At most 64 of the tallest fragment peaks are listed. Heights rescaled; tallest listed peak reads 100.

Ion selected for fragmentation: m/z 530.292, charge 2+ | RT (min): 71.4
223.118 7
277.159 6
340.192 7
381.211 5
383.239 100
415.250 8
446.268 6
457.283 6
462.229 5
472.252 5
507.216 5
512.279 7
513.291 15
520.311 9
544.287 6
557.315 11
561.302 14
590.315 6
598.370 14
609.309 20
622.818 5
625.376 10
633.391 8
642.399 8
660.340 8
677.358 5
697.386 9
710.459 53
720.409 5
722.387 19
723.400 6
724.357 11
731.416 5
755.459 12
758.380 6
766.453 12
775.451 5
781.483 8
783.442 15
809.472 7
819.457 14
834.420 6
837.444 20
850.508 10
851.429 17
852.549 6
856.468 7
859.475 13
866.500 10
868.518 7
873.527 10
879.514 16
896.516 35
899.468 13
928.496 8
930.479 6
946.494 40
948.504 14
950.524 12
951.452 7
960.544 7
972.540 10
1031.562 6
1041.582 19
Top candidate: IYTGEKLHV
Confidence: 0.60
Close rivals: LSQDWLAVK, probability 0.10
Neutral mass: 1058.569 Da
Peak identities (top candidate): y8 = 946.494, y7 = 783.442, y5 = 625.376, y8-H2O = 928.496, b2 = 277.159

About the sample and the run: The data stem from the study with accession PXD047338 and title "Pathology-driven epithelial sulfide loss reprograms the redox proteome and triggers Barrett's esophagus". Taxon: Homo sapiens. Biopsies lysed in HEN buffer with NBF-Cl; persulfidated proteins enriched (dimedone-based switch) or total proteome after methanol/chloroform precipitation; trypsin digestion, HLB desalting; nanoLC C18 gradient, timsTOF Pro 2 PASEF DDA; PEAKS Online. Experimental condition: material: esophageal biopsy. Digested with trypsin. The instrument was timsTOF Pro 2.